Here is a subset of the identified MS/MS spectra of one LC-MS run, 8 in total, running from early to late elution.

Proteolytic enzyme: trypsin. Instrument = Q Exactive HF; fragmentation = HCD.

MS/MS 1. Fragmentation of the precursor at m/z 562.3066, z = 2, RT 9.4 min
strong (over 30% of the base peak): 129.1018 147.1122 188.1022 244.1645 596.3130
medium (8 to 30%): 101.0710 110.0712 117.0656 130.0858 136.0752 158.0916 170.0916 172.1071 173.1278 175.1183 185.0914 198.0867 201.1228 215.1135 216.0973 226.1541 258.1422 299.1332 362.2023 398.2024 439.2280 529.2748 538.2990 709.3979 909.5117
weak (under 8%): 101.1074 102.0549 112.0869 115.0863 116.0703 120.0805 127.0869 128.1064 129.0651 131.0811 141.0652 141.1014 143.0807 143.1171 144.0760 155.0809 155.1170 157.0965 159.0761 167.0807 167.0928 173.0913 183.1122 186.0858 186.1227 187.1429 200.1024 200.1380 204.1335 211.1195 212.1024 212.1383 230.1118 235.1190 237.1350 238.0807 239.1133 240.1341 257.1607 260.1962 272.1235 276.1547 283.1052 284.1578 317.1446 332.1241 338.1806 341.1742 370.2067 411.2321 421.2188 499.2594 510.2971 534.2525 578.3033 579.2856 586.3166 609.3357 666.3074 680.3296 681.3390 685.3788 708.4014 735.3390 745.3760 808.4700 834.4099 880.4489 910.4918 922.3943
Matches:
1. VTTHVAVGDPK (confidence 99%)
Modifications: none; Calculated monoisotopic mass: 1122.6033 Da; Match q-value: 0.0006
Peak annotations: [(244.1645, "y_2"), (129.1018, "y_1-H2O"), (147.1122, "y_1"), (130.0858, "y_1-NH3"), (110.0712, "H immonium"), (226.1541, "y_2-H2O"), (439.2280, "b_4"), (173.1278, "a_2"), (538.2990, "b_5"), (398.2024, "y_4-H2O"), (201.1228, "b_2"), (258.1422, "y_5++"), (411.2321, "a_4"), (609.3357, "b_6"), (284.1578, "b_3-H2O"), (880.4489, "b_9"), (183.1122, "b_2-H2O"), (338.1806, "int(THV)"), (101.1074, "K immonium"), (586.3166, "y_6"), (272.1235, "int(VGD)"), (708.4014, "b_7"), (685.3788, "y_7"), (421.2188, "b_4-H2O")]

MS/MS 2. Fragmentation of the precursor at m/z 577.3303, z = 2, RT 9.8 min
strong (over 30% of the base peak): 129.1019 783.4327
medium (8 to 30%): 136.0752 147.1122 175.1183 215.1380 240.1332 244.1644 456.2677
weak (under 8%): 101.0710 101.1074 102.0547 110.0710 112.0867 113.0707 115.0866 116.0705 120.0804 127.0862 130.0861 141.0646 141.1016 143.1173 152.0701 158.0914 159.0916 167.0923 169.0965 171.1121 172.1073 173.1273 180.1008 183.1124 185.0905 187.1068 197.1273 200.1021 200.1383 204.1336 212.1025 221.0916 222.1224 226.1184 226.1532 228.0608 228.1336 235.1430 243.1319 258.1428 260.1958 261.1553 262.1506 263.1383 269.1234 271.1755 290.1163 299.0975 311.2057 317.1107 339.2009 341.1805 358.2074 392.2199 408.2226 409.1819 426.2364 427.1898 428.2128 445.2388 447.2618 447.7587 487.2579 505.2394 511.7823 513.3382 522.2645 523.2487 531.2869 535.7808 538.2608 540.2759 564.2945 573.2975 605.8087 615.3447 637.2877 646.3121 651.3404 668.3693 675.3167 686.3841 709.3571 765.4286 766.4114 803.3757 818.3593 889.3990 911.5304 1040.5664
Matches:
1. IEKPAGISNPK (confidence 99%)
Modifications: none; Calculated monoisotopic mass: 1152.6503 Da; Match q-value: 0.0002
Peak annotations: [(129.1019, "y_1-H2O"), (783.4327, "y_8"), (240.1332, "int(GIS-H2O)"), (215.1380, "a_2"), (244.1644, "y_2"), (456.2677, "y_9++"), (147.1122, "y_1"), (615.3447, "y_6"), (392.2199, "y_8++"), (243.1319, "b_2"), (686.3841, "y_7"), (445.2388, "y_4"), (226.1532, "y_2-H2O"), (540.2759, "int(PAGISN)"), (226.1184, "int(PAG)"), (911.5304, "y_9"), (358.2074, "y_3"), (130.0861, "y_1-NH3"), (339.2009, "int(PAGI)"), (258.1428, "int(GIS)"), (766.4114, "y_8-NH3"), (102.0547, "E immonium"), (765.4286, "y_8-H2O"), (447.7587, "y_9-NH3++"), (447.2618, "y_9-H2O++"), (101.1074, "K immonium"), (426.2364, "int(EKPA)"), (261.1553, "b_5-H2O++"), (668.3693, "y_7-H2O"), (428.2128, "y_4-NH3"), (341.1805, "y_3-NH3"), (511.7823, "y_10-H2O++"), (1040.5664, "y_10")]

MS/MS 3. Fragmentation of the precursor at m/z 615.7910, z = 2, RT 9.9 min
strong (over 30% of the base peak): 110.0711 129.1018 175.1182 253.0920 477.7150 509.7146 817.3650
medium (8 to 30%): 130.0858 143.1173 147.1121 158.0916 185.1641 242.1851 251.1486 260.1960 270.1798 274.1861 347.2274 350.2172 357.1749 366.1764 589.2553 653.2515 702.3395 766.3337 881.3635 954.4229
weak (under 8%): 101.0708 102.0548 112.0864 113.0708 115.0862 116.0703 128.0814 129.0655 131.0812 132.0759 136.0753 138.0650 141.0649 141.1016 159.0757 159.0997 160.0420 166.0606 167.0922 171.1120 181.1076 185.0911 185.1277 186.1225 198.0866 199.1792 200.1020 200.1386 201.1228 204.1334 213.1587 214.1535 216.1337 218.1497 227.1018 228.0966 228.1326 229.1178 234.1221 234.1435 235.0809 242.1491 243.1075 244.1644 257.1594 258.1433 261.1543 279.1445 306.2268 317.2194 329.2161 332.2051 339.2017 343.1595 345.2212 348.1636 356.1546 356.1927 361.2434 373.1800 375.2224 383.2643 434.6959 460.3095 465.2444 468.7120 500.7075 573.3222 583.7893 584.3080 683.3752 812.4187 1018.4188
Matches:
1. VIHDISEM[Oxidation]DR (confidence 99%)
Modifications: oxidation on M8; Calculated monoisotopic mass: 1229.5710 Da; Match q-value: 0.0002
Peak annotations: [(110.0711, "H immonium"), (509.7146, "y_8++"), (817.3650, "y_7-CH4SO"), (477.7150, "y_8-CH4SO++"), (175.1182, "y_1"), (881.3635, "y_7"), (185.1641, "a_2"), (702.3395, "y_6-CH4SO"), (954.4229, "y_8-CH4SO"), (350.2172, "b_3"), (766.3337, "y_6"), (589.2553, "y_5-CH4SO"), (653.2515, "y_5"), (366.1764, "int(IHD)"), (158.0916, "y_1-NH3"), (1018.4188, "y_8"), (465.2444, "b_4"), (500.7075, "y_8-H2O++"), (112.0864, "R-NH3 immonium"), (332.2051, "b_3-H2O"), (102.0548, "E immonium"), (583.7893, "precursor-CH4SO++"), (373.1800, "y_3-CH4SO"), (213.1587, "b_2")]

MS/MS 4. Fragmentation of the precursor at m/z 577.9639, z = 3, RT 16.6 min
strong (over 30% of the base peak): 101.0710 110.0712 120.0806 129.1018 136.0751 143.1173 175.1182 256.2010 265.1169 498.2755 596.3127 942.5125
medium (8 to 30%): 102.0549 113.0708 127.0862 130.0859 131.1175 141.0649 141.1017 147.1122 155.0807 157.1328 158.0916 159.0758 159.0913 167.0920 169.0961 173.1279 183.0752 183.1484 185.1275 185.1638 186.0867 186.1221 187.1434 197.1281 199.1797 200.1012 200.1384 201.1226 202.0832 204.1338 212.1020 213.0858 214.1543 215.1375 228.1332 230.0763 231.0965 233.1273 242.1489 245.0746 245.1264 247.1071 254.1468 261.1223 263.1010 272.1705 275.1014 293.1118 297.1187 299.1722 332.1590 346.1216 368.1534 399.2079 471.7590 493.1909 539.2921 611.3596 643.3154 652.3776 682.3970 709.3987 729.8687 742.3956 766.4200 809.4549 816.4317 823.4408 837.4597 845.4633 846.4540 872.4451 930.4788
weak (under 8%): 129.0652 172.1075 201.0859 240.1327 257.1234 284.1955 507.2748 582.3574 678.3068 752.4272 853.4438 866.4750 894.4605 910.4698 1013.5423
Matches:
1. EYLQANAPYALVSHR (confidence 99%)
Modifications: none; Calculated monoisotopic mass: 1730.8740 Da; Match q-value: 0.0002
Peak annotations: [(136.0751, "Y immonium"), (175.1182, "y_1"), (265.1169, "a_2"), (942.5125, "y_8"), (101.0710, "Q immonium"), (110.0712, "H immonium"), (498.2755, "y_4"), (682.3970, "y_6"), (471.7590, "y_8++"), (399.2079, "y_3"), (158.0916, "y_1-NH3"), (611.3596, "y_5"), (293.1118, "b_2"), (845.4633, "y_7"), (102.0549, "a_1"), (332.1590, "int(APY)"), (275.1014, "b_2-H2O"), (284.1955, "int(ALV)"), (257.1234, "int(ANA)"), (507.2748, "y_9++"), (1013.5423, "y_9")]

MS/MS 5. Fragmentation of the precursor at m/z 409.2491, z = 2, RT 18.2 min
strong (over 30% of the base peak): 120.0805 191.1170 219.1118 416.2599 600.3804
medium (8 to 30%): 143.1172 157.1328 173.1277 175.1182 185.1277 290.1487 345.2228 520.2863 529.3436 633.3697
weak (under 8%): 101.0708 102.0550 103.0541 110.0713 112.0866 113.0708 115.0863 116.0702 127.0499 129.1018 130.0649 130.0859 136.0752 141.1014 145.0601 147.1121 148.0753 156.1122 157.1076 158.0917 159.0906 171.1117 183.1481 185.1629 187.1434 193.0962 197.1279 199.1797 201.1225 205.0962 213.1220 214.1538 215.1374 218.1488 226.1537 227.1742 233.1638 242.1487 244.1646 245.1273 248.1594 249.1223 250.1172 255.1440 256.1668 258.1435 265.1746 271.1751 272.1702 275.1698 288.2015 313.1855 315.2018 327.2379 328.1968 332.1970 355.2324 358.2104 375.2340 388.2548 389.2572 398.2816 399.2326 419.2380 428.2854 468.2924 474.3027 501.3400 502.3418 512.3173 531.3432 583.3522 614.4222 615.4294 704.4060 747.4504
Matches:
1. LAITFPR (confidence 98%)
Modifications: none; Calculated monoisotopic mass: 816.4858 Da; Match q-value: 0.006
Peak annotations: [(120.0805, "F immonium"), (175.1182, "y_1"), (157.1328, "a_2"), (185.1277, "b_2"), (520.2863, "y_4"), (633.3697, "y_5"), (158.0917, "y_1-NH3"), (255.1440, "y_2-NH3"), (704.4060, "y_6"), (419.2380, "y_3"), (272.1702, "y_2"), (112.0866, "R-NH3 immonium"), (157.1076, "y_1-H2O")]

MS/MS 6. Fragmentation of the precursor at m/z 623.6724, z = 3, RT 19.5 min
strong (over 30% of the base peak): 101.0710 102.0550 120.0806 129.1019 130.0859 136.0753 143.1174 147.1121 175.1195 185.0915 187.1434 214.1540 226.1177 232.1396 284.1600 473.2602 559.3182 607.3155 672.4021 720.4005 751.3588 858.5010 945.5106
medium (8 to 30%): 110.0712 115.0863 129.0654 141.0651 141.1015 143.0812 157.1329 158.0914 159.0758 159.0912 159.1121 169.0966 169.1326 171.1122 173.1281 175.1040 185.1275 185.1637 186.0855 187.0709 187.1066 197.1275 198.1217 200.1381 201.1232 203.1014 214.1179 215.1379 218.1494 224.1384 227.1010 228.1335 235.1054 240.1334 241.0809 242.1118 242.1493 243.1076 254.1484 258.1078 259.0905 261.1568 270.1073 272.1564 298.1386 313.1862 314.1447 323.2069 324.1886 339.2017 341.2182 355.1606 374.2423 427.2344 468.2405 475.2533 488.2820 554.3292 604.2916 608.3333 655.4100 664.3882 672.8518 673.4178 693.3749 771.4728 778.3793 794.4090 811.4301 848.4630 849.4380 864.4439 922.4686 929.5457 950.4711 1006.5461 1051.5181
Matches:
1. QIVVNAGEEASVIANQVK (confidence 99%)
Modifications: none; Calculated monoisotopic mass: 1868.0003 Da; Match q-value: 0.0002
Peak annotations: [(129.1019, "y_1-H2O"), (102.0550, "E immonium"), (672.4021, "y_6"), (559.3182, "y_5"), (101.0710, "a_1"), (214.1540, "a_2"), (130.0859, "y_1-NH3"), (147.1121, "y_1"), (858.5010, "y_8"), (488.2820, "y_4"), (243.1076, "int(NAG)"), (608.3333, "b_6-NH3"), (242.1493, "b_2"), (314.1447, "int(ANQ)"), (771.4728, "y_7"), (313.1862, "int(VVN)"), (341.2182, "b_3"), (324.1886, "b_3-NH3"), (374.2423, "y_3"), (794.4090, "b_8-NH3"), (811.4301, "b_8"), (323.2069, "b_3-H2O"), (929.5457, "y_9"), (224.1384, "b_2-H2O"), (922.4686, "b_9-H2O"), (554.3292, "b_5"), (258.1078, "int(AGE)")]

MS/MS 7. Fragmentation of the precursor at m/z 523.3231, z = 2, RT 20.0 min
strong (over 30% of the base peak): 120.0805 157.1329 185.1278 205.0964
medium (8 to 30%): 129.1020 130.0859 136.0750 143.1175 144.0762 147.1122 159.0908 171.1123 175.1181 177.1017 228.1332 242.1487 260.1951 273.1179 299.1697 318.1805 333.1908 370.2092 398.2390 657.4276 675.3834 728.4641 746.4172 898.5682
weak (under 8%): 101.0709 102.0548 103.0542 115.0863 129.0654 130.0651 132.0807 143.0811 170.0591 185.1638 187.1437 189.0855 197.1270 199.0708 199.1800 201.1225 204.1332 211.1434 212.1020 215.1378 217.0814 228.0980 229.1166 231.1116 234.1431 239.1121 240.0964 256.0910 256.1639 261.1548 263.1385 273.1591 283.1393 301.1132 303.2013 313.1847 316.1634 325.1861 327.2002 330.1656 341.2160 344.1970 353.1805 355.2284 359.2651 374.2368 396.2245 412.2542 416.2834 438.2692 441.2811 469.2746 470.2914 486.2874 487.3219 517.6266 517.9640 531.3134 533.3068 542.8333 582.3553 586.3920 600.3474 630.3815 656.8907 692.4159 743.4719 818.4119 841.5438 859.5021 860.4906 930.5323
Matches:
1. FGLAAVQVLK (confidence 99%)
Modifications: none; Calculated monoisotopic mass: 1044.6332 Da; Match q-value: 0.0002
Peak annotations: [(120.0805, "F immonium"), (205.0964, "b_2"), (728.4641, "y_7"), (147.1122, "y_1"), (657.4276, "y_6"), (129.1020, "y_1-H2O"), (299.1697, "int(AVQ)"), (898.5682, "y_9"), (177.1017, "a_2"), (130.0859, "y_1-NH3"), (242.1487, "int(GLA)"), (318.1805, "b_3"), (260.1951, "y_2"), (370.2092, "int(AAVQ)"), (398.2390, "int(AVQV)"), (586.3920, "y_5"), (101.0709, "Q immonium"), (359.2651, "y_3"), (841.5438, "y_8"), (487.3219, "y_4"), (327.2002, "int(VQV)"), (341.2160, "int(QVL)"), (256.1639, "int(LAA)"), (470.2914, "y_4-NH3"), (313.1847, "int(GLAA)")]

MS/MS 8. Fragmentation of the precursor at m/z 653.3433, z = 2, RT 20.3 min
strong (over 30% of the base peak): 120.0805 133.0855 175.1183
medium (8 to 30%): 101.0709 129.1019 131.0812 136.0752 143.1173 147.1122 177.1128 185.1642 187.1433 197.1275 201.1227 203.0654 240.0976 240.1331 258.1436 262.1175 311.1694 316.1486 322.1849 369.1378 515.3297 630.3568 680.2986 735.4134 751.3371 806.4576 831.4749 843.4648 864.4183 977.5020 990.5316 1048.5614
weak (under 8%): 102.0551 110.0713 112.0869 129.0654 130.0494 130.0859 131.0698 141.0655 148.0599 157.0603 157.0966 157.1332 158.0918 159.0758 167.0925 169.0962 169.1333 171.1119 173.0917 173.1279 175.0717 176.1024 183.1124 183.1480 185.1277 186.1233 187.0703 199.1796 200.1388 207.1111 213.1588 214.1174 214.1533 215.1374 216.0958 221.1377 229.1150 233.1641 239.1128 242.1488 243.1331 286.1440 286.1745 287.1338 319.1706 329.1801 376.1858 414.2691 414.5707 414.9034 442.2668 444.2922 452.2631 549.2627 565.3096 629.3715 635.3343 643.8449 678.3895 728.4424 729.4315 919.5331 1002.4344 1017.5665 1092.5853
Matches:
1. GVTALIAMTESGR (confidence 99%)
Modifications: none; Calculated monoisotopic mass: 1304.6758 Da; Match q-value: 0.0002
Peak annotations: [(175.1183, "y_1"), (751.3371, "y_7"), (129.1019, "a_2"), (864.4183, "y_8"), (311.1694, "b_4-H2O"), (240.1331, "b_3-H2O"), (258.1436, "b_3"), (680.2986, "y_6"), (977.5020, "y_9"), (329.1801, "b_4"), (102.0551, "E immonium"), (158.0918, "y_1-NH3"), (157.0966, "b_2"), (549.2627, "y_5"), (442.2668, "b_5"), (286.1745, "int(TAL)"), (414.2691, "a_5"), (112.0869, "R-NH3 immonium"), (319.1706, "y_3")]